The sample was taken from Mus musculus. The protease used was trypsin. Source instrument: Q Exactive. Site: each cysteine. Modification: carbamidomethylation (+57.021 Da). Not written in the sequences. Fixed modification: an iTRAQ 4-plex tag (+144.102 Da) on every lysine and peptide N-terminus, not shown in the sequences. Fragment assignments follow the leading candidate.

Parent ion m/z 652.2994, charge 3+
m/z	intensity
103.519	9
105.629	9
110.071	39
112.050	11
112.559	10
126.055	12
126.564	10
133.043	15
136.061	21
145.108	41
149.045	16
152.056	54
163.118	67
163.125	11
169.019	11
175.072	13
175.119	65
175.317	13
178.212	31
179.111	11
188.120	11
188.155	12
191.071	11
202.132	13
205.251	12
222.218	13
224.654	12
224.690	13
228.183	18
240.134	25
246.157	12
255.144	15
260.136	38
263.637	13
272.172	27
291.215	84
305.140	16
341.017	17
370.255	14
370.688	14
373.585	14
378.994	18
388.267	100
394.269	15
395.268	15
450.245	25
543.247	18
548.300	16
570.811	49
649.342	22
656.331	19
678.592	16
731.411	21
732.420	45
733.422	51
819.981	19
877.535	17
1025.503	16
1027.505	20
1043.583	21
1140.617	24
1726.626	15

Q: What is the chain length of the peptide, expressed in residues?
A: 13 residues in total.

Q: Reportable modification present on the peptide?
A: Yes, list oxidation on M5.

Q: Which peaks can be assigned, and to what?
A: 388.267 is y2; 291.215 is y1; 145.108 is tag ion; 110.071 is H immonium; 649.342 is y4; 656.331 is b4; 543.247 is b3; 305.140 is b1; 548.300 is y3; 133.043 is C(cam) immonium; 370.255 is y2-H2O

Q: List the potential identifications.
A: CHTIM(+15.99)NCTQTCPK (prob. 99%)